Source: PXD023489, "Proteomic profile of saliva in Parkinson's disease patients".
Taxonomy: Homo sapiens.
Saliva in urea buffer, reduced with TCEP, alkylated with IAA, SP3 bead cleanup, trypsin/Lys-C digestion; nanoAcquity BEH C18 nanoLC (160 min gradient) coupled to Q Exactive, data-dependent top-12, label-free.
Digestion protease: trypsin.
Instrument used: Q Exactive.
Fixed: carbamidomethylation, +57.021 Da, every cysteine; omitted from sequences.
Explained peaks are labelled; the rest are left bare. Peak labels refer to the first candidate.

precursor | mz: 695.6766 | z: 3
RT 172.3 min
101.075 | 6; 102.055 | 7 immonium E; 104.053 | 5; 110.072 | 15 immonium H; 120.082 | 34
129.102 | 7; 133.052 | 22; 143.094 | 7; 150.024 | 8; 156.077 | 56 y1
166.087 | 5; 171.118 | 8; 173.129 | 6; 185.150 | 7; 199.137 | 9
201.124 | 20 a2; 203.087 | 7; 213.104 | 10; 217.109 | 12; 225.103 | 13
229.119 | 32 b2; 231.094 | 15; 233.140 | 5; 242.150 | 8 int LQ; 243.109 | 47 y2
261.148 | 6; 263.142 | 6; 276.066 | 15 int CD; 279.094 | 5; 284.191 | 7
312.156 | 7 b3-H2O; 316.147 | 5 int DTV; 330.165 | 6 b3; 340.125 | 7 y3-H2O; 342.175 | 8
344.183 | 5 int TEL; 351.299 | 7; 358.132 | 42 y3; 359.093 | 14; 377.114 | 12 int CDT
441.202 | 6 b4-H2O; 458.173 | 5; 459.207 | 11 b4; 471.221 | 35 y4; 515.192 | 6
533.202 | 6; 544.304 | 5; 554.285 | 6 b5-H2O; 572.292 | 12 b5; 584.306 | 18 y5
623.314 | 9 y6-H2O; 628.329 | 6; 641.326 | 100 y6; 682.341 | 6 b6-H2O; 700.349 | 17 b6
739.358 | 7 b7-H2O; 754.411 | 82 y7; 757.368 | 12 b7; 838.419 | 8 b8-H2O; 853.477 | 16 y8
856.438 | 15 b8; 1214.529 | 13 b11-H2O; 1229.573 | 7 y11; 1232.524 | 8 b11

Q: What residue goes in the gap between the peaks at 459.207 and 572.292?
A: Delta = 113.085; match: leucine or isoleucine (L/I) (residue mass 113.084).

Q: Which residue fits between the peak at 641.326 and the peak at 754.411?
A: Difference 113.085, in line with leucine or isoleucine (L/I) (residue mass 113.084).

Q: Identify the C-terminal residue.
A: That is histidine (H).

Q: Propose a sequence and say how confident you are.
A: VETELQGVCDTVLGLLDSH, probability 99%